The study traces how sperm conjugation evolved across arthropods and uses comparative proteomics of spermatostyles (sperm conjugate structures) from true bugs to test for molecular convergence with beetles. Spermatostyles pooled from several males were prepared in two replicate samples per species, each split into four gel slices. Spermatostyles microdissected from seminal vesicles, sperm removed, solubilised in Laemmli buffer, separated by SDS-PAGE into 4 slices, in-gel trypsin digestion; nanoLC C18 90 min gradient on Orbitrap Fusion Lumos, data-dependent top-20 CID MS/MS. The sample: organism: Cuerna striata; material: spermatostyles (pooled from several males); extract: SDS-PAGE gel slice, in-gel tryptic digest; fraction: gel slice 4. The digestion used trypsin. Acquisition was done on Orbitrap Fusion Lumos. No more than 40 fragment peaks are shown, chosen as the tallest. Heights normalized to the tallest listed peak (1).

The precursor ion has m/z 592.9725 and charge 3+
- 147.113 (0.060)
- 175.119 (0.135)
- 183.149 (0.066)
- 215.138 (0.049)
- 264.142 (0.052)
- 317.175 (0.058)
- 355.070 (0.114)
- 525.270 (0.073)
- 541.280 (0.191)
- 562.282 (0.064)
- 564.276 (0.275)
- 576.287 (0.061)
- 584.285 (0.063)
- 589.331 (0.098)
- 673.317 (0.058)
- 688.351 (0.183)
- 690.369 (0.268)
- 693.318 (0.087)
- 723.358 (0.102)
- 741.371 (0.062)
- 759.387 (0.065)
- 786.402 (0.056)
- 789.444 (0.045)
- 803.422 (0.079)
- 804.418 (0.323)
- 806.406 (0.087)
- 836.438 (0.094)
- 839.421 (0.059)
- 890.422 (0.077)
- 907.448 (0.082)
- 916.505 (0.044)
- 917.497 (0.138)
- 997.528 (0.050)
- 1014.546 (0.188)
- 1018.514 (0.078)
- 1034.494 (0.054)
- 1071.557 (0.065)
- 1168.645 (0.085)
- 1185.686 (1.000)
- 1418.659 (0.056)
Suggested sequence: KLGDIYVNDAFGTAHR - 90%
Elemental formula: C79H121N23O24
Calculated mass: 1775.8955 Da
Bond coverage: 6 of 15
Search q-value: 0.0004
Protein match: Phosphoglycerate kinase (g.25710, A0A1B6FQ82)
Residues the ladder does not order: K1-Y6, N8-D9, G12-H15
Fragment assignments: y1 (175.119), y5 (541.280), y6 (688.351), b6 (690.369), y7-H2O (741.371), y7 (759.387), b7 (789.444), b9 (1018.514)